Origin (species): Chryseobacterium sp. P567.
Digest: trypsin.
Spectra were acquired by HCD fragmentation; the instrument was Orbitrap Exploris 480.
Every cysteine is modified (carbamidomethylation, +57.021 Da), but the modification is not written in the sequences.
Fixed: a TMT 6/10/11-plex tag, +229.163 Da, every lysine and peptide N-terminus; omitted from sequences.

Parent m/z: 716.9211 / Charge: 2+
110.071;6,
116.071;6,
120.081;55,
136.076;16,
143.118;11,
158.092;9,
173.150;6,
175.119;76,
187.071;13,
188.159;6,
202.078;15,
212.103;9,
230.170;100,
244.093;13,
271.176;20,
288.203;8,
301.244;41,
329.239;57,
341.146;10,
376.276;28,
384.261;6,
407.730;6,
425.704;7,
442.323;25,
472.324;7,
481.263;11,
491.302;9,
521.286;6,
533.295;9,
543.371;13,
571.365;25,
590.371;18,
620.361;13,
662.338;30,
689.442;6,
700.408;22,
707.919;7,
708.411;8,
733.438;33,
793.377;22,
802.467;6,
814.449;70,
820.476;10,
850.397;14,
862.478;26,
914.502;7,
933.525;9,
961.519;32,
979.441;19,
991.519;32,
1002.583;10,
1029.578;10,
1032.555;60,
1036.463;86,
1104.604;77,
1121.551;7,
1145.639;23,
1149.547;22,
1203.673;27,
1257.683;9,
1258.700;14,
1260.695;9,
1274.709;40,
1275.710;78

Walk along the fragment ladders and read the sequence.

The neutral mass of the precursor (m/z 716.9211, 2+) is 1431.828 Da.

y ladder from the C-terminus, baseline water + proton = 19.018:
y1 175.119: +156.101 = R
y2 288.203: +113.084 = L/I
y4 472.324: +184.121 = a gap that fits A + L/I (order open)
y6 733.438: +261.114 = a gap that fits F + N (order open)
y7 862.478: +129.040 = E
y8 991.519: +129.041 = E
y9 1104.604: +113.085 = L/I
Difference between MH+ and the last y ion: 328.23 = V with the terminal +229.16

We read the b series from the N-terminus, starting from a proton (1.007):
b1 329.239: +328.232 = V with the terminal +229.16
b2 442.323: +113.084 = L/I
b3 571.365: +129.042 = E
b4 700.408: +129.043 = E
b5 814.449: +114.041 = N
b6 961.519: +147.070 = F
b7 1032.555: +71.036 = A
b8 1145.639: +113.084 = L/I
Gap from the last b ion to MH+ - H2O: 269.19 = a gap that fits L/I + R (order open)

The peptide VIEENFAILR is the match, with a theoretical mass of 1431.829 Da. The steps do not tell L from I, so the letters chosen there are not shown by the ladders.

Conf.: 99%
Labelled peaks:
- immonium F, 120.081
- y1-NH3, 158.092
- y1, 175.119
- intact tag, 230.170
- internal EN, 244.093
- y2-NH3, 271.176
- y2, 288.203
- a1, 301.244
- b1, 329.239
- y3-NH3, 384.261
- b2, 442.323
- y4, 472.324
- a3, 543.371
- b3, 571.365
- b4, 700.408
- prec-H2O²⁺, 707.919
- prec-NH3²⁺, 708.411
- y6, 733.438
- b5, 814.449
- y7, 862.478
- a6, 933.525
- b6, 961.519
- y8, 991.519
- b7, 1032.555
- y9, 1104.604
- b8, 1145.639